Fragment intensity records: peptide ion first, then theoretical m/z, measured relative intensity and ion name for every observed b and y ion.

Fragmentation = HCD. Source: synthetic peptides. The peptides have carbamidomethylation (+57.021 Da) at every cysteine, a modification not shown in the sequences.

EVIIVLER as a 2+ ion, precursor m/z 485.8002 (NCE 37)
175.1190 32 y1
229.1183 30 b2
304.1616 9 y2
342.2024 7 b3
417.2456 36 y3
455.2864 2 b4
516.3140 100 y4
629.3981 83 y5
742.4822 60 y6
841.5505 2 y7

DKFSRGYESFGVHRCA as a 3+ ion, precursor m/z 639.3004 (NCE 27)
244.1292 19 b2
250.0856 9 y2
272.1265 36 y4²⁺
321.6606 10 y5²⁺
350.1714 26 y6²⁺
391.1976 5 b3
406.1867 15 y3
423.7056 17 y7²⁺
467.2216 21 y8²⁺
492.2327 12 b8²⁺
535.7487 20 b9²⁺
543.2456 61 y4
637.7936 17 b11²⁺
642.3140 16 y5
687.3279 13 b12²⁺
699.3355 56 y6
763.3519 22 y13²⁺
833.9079 6 b14²⁺
836.8861 100 y14²⁺
846.4039 19 y7
933.4360 14 y8
983.4581 11 b8
1070.4901 8 b9

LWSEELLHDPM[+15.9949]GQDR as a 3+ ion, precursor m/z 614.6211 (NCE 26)
175.1190 2 y1
300.1707 21 b2
360.1607 2 y6²⁺
387.2027 2 b3
475.2259 1 y4
486.2036 5 y8²⁺
542.7457 4 y9²⁺
599.2877 4 y10²⁺
663.8090 6 y11²⁺
719.3141 13 y6
728.3303 8 y12²⁺
771.8463 100 y13²⁺
834.3411 4 y7
864.8859 16 y14²⁺
971.4000 5 y8
1084.4840 2 y9
1123.5419 1 b9

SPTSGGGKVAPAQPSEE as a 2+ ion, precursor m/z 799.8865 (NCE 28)
148.0604 1 y1
185.0921 7 b2
277.1030 5 y2
286.1397 3 b3
364.1351 5 y3
373.1718 2 b4
430.1932 2 b5
461.1878 100 y4
487.2147 1 b6
505.7669 1 b12²⁺
544.2361 1 b7
569.7962 9 b13²⁺
585.2935 1 y12²⁺
589.2464 3 y5
618.3226 3 b14²⁺
660.2835 1 y6
661.8386 4 b15²⁺
672.3311 3 b8
707.8441 1 y15²⁺
726.3599 5 b16²⁺
756.3704 2 y16²⁺
757.3363 17 y7
771.3995 6 b9
828.3734 4 y8
842.4366 25 b10
927.4418 1 y9
939.4894 1 b11
1010.5266 6 b12
1055.5367 1 y10
1112.5582 1 y11
1138.5851 53 b13
1169.5797 2 y12
1226.6012 4 y13
1313.6332 3 y14
1322.6699 1 b15
1414.6809 2 y15

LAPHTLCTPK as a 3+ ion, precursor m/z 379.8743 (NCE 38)
147.1128 49 y1
185.1284 18 b2
244.1656 100 y2
345.2133 16 y3
428.7209 27 y7²⁺
505.2439 13 y4
618.3279 14 y5
719.3756 38 y6
856.4346 14 y7